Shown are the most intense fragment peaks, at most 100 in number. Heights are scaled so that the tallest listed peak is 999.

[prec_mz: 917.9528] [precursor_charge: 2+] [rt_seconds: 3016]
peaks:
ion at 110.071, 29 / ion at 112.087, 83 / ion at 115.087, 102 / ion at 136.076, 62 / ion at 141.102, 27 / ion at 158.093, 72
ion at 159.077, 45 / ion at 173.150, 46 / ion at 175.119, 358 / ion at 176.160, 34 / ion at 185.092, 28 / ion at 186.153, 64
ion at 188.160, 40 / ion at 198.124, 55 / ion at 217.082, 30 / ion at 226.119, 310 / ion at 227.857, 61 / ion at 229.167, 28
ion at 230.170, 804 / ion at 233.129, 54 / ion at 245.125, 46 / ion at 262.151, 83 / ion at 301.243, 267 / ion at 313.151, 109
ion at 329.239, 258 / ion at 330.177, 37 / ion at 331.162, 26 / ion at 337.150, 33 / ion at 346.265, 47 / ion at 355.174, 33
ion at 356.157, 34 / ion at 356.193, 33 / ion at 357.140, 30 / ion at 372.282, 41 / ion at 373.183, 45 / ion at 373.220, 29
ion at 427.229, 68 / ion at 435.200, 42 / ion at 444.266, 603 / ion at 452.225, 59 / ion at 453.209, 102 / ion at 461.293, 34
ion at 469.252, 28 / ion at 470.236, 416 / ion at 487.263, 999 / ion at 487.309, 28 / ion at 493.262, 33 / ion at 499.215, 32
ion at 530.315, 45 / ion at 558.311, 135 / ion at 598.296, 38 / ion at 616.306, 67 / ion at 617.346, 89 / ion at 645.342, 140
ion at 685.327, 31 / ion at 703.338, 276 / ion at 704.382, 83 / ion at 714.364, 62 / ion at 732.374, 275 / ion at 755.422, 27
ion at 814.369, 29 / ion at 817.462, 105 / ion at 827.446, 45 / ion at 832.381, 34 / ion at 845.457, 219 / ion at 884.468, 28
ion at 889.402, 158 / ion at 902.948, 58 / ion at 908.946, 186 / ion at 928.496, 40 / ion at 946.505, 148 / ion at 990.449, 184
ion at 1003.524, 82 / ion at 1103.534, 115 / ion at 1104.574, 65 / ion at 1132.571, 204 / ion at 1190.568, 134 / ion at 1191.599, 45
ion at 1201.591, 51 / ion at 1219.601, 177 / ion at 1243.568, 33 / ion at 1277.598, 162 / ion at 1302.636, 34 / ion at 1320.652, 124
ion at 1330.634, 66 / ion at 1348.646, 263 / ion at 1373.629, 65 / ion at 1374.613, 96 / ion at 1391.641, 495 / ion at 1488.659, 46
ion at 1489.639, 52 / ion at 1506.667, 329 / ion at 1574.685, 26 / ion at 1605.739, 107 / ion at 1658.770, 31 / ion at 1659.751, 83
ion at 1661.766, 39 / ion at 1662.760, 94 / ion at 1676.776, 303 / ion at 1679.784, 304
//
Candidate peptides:
#1 [TMT6plex]-VDNSSLTGESEPQSR (confidence 99%)
PTMs: a TMT 6/10/11-plex tag on the N-terminus | Theoretical neutral mass: 1833.8907 Da | Mass error: +0.2 ppm | Explained intensity: 79% | Bonds covered: 13 of 14 | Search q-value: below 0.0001 | Measured neutral mass: 1833.891 Da | Residues whose order the peaks leave open: P12-Q13
Peak labels: immonium R-NH3 (112.087); y1-NH3 (158.093); internal TG (159.077); y1 (175.119); internal PQ-CO (198.124); internal ES (217.082); internal PQ (226.119); intact tag (230.170); y2-NH3 (245.125); y2 (262.151); a1 (301.243); internal PQS (313.151); b1 (329.239); y3-NH3 (373.183); b2 (444.266); y4-H2O (469.252); y4-NH3 (470.236); y4 (487.263); a3 (530.315); b3 (558.311); y5-H2O (598.296); y5 (616.306); a4 (617.346); b4 (645.342); y6-H2O (685.327); y6 (703.338); a5 (704.382); b5-H2O (714.364); b5 (732.374); y7-H2O (814.369); a6 (817.462); b6-H2O (827.446); y7 (832.381); b6 (845.457); y8 (889.402); parent-H2O(2+) (908.946); b7-H2O (928.496); b7 (946.505); y9 (990.449); b8 (1003.524); y10 (1103.534); a9 (1104.574); b9 (1132.571); y11 (1190.568); a10 (1191.599); b10-H2O (1201.591); b10 (1219.601); y12 (1277.598); a11 (1320.652); b11-H2O (1330.634); b11 (1348.646); y13-H2O (1373.629); y13-NH3 (1374.613); y13 (1391.641); y14-H2O (1488.659); y14-NH3 (1489.639); y14 (1506.667)

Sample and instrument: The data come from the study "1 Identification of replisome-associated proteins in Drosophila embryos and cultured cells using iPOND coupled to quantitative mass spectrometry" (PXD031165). Sample source (organism): Drosophila melanogaster. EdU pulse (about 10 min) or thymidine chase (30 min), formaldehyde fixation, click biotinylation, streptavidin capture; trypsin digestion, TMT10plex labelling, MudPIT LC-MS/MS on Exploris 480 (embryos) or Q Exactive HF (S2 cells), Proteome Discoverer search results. The protein sample was treated with trypsin for digestion. MS2 fragmentation method: HCD.